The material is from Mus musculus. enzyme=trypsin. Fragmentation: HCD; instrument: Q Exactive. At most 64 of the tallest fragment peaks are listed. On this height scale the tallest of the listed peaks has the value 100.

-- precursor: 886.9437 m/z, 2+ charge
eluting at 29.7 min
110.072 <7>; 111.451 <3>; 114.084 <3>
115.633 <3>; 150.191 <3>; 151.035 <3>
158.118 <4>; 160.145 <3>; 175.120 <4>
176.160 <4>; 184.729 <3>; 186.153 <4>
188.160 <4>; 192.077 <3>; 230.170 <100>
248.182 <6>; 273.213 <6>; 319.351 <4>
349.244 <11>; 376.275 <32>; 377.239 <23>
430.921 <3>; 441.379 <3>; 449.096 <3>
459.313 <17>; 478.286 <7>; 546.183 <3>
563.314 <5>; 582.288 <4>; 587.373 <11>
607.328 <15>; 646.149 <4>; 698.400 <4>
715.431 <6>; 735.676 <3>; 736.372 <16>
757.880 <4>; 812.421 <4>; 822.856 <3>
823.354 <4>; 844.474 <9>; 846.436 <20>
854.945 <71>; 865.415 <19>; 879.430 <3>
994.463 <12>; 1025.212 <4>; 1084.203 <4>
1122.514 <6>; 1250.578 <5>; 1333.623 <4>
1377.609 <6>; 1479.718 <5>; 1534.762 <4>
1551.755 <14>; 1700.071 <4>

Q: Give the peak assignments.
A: 376.28 (y1+ +K(tmt)), 377.24 (b1+ +(tmt)-F), 478.29 (b2+ +T), 607.33 (b3+ +E), 736.37 (b4+ +E), 865.42 (b5+ +E), 994.46 (b6+ +E), 1122.51 (b7+ +Q), 1250.58 (b8+ +Q), 459.31 (y2-CH4SO+), 587.37 (y3-CH4SO+), 715.43 (y4-CH4SO+), 844.47 (y5-CH4SO+), 349.24 (a1+), 854.95 (precursor-CH4SO++), 230.17 (intact tag)

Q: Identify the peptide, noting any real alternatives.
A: (tmt)-FTEEEEQQM(ox)K(tmt)
Confidence: 99%

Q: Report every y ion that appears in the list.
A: y1.

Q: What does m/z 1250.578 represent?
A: The m/z 1250.578 peak is b8+, meaning the first 8 residues (FTEEEEQQ), charge 1+.

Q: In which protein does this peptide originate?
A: Proline dehydrogenase 1, mitochondrial (Prodh, Q9WU79), residues 347 to 356.